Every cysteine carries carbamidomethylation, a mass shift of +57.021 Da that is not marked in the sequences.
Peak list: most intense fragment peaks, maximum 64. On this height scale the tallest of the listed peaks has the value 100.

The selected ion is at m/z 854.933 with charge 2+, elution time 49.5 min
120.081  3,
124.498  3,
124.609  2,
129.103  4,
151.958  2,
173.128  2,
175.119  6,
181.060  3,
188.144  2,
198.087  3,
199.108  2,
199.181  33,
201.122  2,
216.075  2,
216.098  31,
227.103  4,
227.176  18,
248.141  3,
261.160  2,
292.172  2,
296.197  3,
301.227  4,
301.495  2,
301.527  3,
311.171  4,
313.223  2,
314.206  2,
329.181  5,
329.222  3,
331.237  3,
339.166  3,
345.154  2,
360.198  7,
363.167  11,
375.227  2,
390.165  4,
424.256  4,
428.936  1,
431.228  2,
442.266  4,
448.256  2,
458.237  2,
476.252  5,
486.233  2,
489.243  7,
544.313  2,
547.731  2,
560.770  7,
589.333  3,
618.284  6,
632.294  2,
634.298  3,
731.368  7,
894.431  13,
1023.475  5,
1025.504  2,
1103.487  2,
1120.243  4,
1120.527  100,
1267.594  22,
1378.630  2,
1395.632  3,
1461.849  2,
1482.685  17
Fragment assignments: y1 = 175.12, y3 = 360.20, y4 = 489.24, y5 = 618.28, y6 = 731.37, y7 = 894.43, y8 = 1023.48, y9 = 1120.53, y9^2 = 560.77, y10 = 1267.59, y10^2 = 634.30, y12 = 1482.69, b2 = 227.18, b3 = 314.21, b4 = 442.27, b5 = 589.33, y11-17 = 1378.63, b3-18 = 296.20, b4-18 = 424.26, a2 = 199.18, internal-IS-28 = 173.13, internal-SQ-18 = 198.09, internal-PE-28 = 199.11, internal-IS = 201.12, internal-SQ = 216.10, internal-PE = 227.10, internal-ISQ-18 = 311.17, internal-ISQ = 329.18, internal-SQF-18 = 345.15, internal-SQF = 363.17, internal-PEY = 390.17, internal-ISQF = 476.25, internal-PEYLE = 632.29, F immonium = 120.08
Candidate sequences:
1. IISQFPEYLEEGQR	0.99
Calculated mass: 1707.8468 Da | From protein: Isocitrate dehydrogenase [NADP] (OGH68_02870, A0ABY6I0M4) | Protein positions: 48-61 | Order not fixed by the main ion series: G12-Q13

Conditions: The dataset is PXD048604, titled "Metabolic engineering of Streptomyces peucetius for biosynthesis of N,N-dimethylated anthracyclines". The sample is from Streptomyces peucetius subsp. caesius. Cleaved with trypsin. Peptides were fragmented with HCD and the spectra were recorded on Q Exactive HF.